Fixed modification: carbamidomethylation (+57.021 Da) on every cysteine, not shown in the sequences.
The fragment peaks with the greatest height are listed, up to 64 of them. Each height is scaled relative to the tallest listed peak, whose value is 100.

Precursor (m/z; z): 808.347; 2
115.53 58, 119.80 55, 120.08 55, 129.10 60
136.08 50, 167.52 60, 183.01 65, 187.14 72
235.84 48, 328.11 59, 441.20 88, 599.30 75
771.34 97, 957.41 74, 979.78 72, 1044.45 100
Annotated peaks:
599.30  y4+
771.34  y6+
957.41  y7+
1044.45  y8+
328.11  b3+
441.20  b4+
120.08  Imm-F
136.08  Imm-Y
Best candidate: [Gln->pyro-Glu]-QSELMSWGDNFYR, 0.99
Mods: cyclisation to pyroglutamate on the N-terminus | Formula: C72H98N18O23S | Calculated mass: 1614.6773 Da | Explained intensity: 55% | Cleavages seen: 6 of 12 | Protein match: Cholesterol oxidase (ASPBRDRAFT_204420, A0A1L9URA2)

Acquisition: The sample derives from Aspergillus brasiliensis CBS 101740. Sample details: strain: CBS 101740; material: conidia; treatment: untreated control; dose: 0 J/cm2. Digestion enzyme: trypsin. The experiment used Q Exactive HF as its mass spectrometer.